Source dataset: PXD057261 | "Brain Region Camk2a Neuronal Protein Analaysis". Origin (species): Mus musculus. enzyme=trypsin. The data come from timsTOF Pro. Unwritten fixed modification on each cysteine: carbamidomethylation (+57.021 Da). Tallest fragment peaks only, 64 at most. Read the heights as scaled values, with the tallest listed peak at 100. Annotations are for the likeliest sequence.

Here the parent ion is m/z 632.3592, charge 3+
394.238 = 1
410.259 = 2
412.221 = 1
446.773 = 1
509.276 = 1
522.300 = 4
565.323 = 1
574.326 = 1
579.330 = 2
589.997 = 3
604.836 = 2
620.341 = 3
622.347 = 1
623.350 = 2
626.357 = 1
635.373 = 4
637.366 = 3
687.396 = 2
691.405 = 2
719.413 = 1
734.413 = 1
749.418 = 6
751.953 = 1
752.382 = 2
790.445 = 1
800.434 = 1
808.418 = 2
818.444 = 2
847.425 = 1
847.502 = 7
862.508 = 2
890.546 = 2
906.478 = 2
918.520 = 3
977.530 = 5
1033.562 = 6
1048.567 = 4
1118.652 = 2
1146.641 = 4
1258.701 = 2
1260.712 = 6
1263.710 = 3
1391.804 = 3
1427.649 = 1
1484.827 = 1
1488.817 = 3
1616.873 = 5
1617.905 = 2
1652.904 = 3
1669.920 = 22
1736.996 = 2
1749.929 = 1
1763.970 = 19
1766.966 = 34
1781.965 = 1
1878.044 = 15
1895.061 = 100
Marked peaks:
| m/z | ion |
|---|---|
| 394.238 | b4 |
| 412.221 | internal PAKD |
| 522.300 | y4 |
| 565.323 | b11-NH3^2 |
| 620.341 | b6-NH3 |
| 622.347 | b12-NH3^2 |
| 626.357 | prec-H2O^3 |
| 635.373 | y5 |
| 637.366 | b6 |
| 687.396 | b13^2 |
| 734.413 | b7 |
| 749.418 | y6 |
| 800.434 | b15-NH3^2 |
| 847.502 | b8 |
| 862.508 | y7 |
| 977.530 | y8 |
| 1033.562 | b10 |
| 1048.567 | y9 |
| 1118.652 | a11 |
| 1146.641 | b11 |
| 1258.701 | y11 |
| 1260.712 | b12 |
| 1484.827 | b14-NH3 |
| 1616.873 | b15 |
| 1652.904 | y15-NH3 |
| 1669.920 | y15 |
| 1749.929 | y16-NH3 |
| 1763.970 | b16 |
| 1766.966 | y16 |
| 1895.061 | prec |
Best match: KPPAKDPLADLNIKDFL
Posterior probability: 99%
Calculated mass: 1894.0564 Da; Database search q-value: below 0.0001; Organism: Mus musculus